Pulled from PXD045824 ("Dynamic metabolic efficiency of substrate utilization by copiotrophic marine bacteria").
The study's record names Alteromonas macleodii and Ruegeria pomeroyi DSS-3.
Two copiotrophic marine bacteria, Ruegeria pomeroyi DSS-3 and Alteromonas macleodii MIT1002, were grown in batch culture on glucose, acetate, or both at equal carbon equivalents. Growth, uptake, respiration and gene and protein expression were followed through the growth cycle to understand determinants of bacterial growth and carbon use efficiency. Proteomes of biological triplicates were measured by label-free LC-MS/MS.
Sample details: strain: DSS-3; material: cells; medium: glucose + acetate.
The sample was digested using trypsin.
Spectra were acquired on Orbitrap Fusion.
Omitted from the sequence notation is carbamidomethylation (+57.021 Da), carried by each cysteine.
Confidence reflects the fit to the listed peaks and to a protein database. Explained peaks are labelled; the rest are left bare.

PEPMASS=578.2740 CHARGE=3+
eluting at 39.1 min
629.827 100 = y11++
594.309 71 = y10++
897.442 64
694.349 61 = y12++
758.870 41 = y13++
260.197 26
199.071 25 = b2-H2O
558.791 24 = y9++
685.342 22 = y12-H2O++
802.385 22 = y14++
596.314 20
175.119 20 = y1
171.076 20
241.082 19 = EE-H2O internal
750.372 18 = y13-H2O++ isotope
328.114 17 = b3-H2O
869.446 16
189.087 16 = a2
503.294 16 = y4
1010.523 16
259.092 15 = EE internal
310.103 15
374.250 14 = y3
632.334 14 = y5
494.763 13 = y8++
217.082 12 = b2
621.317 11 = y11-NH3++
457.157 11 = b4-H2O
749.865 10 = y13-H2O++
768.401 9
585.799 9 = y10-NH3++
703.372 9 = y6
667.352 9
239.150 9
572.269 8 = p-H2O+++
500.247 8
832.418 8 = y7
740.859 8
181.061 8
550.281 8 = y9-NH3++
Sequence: ESEEAAQREAEEKAR (0.99)
Molecular formula: C68H113N23O30
Calculated monoisotopic mass: 1731.8024 Da
Bond coverage: 13 of 14
Protein: Translation initiation factor IF-2 (infB, Q5LWL4)
Residues: 88-102
Measured neutral mass: 1731.800 Da
Order taken from the database: K13-A14
Likely interfering peptide: VRQPDATELK, charge 2, m/z 578.82; its peaks: y2 260.197; b5 596.314; b6 667.352; b7 768.401; b8 897.442; b9 1010.523